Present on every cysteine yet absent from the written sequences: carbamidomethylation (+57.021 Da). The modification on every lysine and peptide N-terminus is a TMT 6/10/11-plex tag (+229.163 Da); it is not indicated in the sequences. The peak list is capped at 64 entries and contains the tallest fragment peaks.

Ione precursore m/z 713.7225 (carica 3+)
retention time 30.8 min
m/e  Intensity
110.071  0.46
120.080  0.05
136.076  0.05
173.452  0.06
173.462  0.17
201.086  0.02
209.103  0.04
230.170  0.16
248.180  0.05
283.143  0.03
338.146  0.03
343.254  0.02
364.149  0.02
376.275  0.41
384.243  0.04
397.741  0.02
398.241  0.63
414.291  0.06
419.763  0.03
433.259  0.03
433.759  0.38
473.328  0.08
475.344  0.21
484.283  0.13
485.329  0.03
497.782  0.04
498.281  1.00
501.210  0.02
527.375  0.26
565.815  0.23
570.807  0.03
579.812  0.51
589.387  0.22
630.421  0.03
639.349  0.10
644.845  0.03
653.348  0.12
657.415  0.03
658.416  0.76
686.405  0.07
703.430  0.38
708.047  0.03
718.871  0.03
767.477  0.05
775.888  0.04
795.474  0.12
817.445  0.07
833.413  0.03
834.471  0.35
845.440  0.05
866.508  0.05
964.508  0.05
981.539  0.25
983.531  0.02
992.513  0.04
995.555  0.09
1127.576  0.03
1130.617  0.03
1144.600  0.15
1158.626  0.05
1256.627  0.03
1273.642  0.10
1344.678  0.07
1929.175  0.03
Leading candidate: LALMHAEYFMNNVK 0.99
Formula: C92[13C]8H157N21[15N]2O24S2 | Explained intensity: 86% | Species: Homo sapiens | Stretches of unproven order: none
Annotation: 376.275 is y1 +K, 475.344 is y2 +V, 589.387 is y3 +N, 703.430 is y4 +N, 834.471 is y5 +M, 981.539 is y6 +F, 1144.600 is y7 +Y, 1273.642 is y8 +E, 1344.678 is y9 +A, 343.254 is b1 +L, 414.291 is b2 +A, 527.375 is b3 +L, 658.416 is b4 +M, 795.474 is b5 +H, 398.241 is b5^2, 866.508 is b6 +A, 433.759 is b6^2, 995.555 is b7 +E, 498.281 is b7^2, 1158.626 is b8 +Y, 579.812 is b8^2, 653.348 is b9^2 +F, 718.871 is b10^2 +M, 775.888 is b11^2 +N, 686.405 is y4-NH3, 817.445 is y5-NH3, 964.508 is y6-NH3, 1127.576 is y7-NH3, 1256.627 is y8-NH3, 570.807 is b8-H2O^2, 630.421 is a4, 767.477 is a5, 1130.617 is a8, 708.047 is precursor-NH3^3, 201.086 is int. AE, 209.103 is int. HA, 338.146 is int. HAE, 364.149 is int. AEY, 501.210 is int. HAEY, 110.071 is immonium H, 120.080 is immonium F, 136.076 is immonium Y, 230.170 is whole tag

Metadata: Sample species: Homo sapiens. Experimental condition: material: sperm from semen; clinical group: normal. Protein digestion was performed with trypsin. Spectra were acquired by HCD fragmentation; the instrument was Orbitrap Fusion.